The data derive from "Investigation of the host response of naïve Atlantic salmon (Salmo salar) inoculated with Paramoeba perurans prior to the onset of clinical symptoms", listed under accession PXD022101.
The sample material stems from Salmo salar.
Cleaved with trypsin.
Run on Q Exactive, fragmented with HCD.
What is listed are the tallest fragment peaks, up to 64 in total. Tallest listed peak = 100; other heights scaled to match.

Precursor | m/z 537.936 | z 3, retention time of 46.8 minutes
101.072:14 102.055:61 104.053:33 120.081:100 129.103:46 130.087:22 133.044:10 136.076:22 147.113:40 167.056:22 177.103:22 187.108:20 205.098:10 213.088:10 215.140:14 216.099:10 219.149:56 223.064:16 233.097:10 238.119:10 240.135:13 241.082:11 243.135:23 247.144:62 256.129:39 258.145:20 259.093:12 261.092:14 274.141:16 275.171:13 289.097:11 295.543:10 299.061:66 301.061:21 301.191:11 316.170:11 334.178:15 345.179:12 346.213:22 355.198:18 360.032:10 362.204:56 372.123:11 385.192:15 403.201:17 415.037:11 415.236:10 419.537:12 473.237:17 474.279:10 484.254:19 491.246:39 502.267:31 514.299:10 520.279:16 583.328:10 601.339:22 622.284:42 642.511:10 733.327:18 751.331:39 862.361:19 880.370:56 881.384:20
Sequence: VFVSSVIEEMESQK (prob. 0.99)
PTMs: none | Monoisotopic mass: 1610.7862 Da | Bond coverage: 10 of 13 | Species: Salmo salar | Measured neutral mass: 1610.786 Da | Order not shown by the fragments: V1-F2, V6-I7
Fragment matches: immonium Q at 101.07, immonium E at 102.06, immonium M at 104.05, immonium F at 120.08, y1-H2O at 129.10, y1-NH3 at 130.09, y1 at 147.11, int. VS at 187.11, int. IE-CO at 215.14, int. SQ at 216.10, a2 at 219.15, int. EM-CO at 233.10, int. EE-H2O at 241.08, int. IE at 243.14, b2 at 247.14, int. VSS-H2O at 256.13, y2-NH3 at 258.15, int. EE at 259.09, int. EM at 261.09, int. VSS at 274.14, y2 at 275.17, int. FVS at 334.18, y3-NH3 at 345.18, b3 at 346.21, y3 at 362.20, b4-H2O at 415.24, y4-H2O at 473.24, y4 at 491.25, b5-H2O at 502.27, b5 at 520.28, b6-H2O at 601.34, y5 at 622.28, y6-H2O at 733.33, y6 at 751.33, y7-H2O at 862.36, y7 at 880.37